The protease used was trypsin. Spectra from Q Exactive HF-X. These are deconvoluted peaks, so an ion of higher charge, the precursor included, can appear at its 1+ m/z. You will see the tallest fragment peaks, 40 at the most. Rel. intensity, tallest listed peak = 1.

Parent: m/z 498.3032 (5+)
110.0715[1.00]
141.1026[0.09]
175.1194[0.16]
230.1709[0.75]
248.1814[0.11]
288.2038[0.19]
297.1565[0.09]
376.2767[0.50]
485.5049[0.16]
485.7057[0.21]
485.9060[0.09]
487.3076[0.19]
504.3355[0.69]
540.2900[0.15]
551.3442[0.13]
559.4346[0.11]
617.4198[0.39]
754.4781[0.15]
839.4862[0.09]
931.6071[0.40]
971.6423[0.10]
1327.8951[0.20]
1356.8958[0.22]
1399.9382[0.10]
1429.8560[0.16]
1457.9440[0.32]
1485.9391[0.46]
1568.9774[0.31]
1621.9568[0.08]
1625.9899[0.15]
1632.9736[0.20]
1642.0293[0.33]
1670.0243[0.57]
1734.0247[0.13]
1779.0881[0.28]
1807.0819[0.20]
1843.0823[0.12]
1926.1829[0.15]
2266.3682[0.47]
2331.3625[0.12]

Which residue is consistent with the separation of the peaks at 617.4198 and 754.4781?
The two peaks differ by 137.0583; this matches histidine (H), residue mass 137.0589.

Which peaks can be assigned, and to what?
{"110.0715": "immonium H", "230.1709": "whole tag", "376.2767": "y1", "485.5049": "prec-CH4SO^5", "485.7057": "prec-CH4SO^5+i", "485.9060": "prec-CH4SO^5+2i", "487.3076": "y2-NH3", "504.3355": "y2", "559.4346": "a1", "617.4198": "y3", "754.4781": "y4", "1356.8958": "b7", "1457.9440": "a8", "1485.9391": "b8", "1568.9774": "b9-CH4SO", "1632.9736": "b9", "1670.0243": "b10-CH4SO", "1734.0247": "b10", "1807.0819": "b11-CH4SO"}

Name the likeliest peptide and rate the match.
{"(tmt)-K(tmt)LGGANK(tmt)EM(ox)THLQK(tmt)": "99%"}

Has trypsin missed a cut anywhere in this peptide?
The sequence shows 2: after K1 and K7.

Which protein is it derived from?
Structural maintenance of chromosomes protein 1A (SMC1A, Q14683), residues 897 to 910.